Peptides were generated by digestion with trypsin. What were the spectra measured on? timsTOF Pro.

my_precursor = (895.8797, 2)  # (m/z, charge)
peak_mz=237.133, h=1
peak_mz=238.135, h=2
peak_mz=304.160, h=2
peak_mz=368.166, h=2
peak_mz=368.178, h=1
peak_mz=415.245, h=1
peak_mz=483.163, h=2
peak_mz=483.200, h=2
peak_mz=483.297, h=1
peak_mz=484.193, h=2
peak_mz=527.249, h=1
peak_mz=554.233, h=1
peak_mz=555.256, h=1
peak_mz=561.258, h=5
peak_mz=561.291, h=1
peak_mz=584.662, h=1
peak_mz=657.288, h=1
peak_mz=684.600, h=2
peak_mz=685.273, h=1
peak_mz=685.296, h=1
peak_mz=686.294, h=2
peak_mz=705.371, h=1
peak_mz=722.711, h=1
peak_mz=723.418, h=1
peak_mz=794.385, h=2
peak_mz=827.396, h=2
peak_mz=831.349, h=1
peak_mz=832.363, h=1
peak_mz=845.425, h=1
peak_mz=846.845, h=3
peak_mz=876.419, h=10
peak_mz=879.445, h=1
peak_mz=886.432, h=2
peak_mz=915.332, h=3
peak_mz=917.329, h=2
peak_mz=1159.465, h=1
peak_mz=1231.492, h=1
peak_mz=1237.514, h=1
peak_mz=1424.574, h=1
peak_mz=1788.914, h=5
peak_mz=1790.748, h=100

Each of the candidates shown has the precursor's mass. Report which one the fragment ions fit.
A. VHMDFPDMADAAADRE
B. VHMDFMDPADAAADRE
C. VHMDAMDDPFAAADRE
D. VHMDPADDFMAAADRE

VHMDAMDDPFAAADRE, option C.

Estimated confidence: confident
Matched peaks: b2 237.13, y2 304.16, b3 368.18, b4 483.20, b5 554.23, y5 561.26, b6 685.27, y8 876.42, b8 915.33, b10 1159.47, y11 1237.51, parent 1790.75